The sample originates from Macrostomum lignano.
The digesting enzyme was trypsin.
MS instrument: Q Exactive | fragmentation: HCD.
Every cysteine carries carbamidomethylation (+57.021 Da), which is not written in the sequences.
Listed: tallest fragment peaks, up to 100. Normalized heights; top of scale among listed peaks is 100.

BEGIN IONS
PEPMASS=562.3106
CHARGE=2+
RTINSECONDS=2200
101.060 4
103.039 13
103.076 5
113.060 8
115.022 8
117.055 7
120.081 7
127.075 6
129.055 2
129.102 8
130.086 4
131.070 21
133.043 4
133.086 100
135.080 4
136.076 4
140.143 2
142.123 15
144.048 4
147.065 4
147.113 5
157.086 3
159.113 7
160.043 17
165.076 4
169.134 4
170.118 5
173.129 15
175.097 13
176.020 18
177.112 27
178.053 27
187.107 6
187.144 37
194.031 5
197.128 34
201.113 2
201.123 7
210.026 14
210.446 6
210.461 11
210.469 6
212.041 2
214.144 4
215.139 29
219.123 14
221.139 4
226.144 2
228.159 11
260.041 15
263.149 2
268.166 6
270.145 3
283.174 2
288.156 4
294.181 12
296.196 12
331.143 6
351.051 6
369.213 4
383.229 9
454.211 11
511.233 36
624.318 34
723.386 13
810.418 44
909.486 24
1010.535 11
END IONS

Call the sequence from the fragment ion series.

Precursor m/z = 562.3106, charge = 2+, neutral mass = 1122.607 Da.

y series from the C-terminal end, starting value H2O + H+ (19.018):
y1 147.113: +128.095 = K
y2 294.181: +147.068 = F
y3 454.211: +160.030 = C(+57.02)
y4 511.233: +57.022 = G
y5 624.318: +113.085 = L/I
y6 723.386: +99.068 = V
y7 810.418: +87.032 = S
y8 909.486: +99.068 = V
y9 1010.535: +101.049 = T
Delta mass, final y ion to intact peptide (MH+): 113.08 = L/I

It matches ITVSVIGCFK, which is 1122.611 Da by calculation. The masses do not tell L from I, so that choice is not read from the ladders.

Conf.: firm
Assigned peaks:
| m/z | ion |
|---|---|
| 120.081 | imm(F) |
| 129.102 | y1-H2O |
| 130.086 | y1-NH3 |
| 133.043 | imm(C(cam)) |
| 147.113 | y1 |
| 187.144 | a2 |
| 197.128 | b2-H2O |
| 215.139 | b2 |
| 270.145 | int(TVS-H2O) |
| 288.156 | int(TVS) |
| 294.181 | y2 |
| 296.196 | b3-H2O |
| 331.143 | int(IGC) |
| 383.229 | b4-H2O |
| 454.211 | y3 |
| 511.233 | y4 |
| 624.318 | y5 |
| 723.386 | y6 |
| 810.418 | y7 |
| 909.486 | y8 |
| 1010.535 | y9 |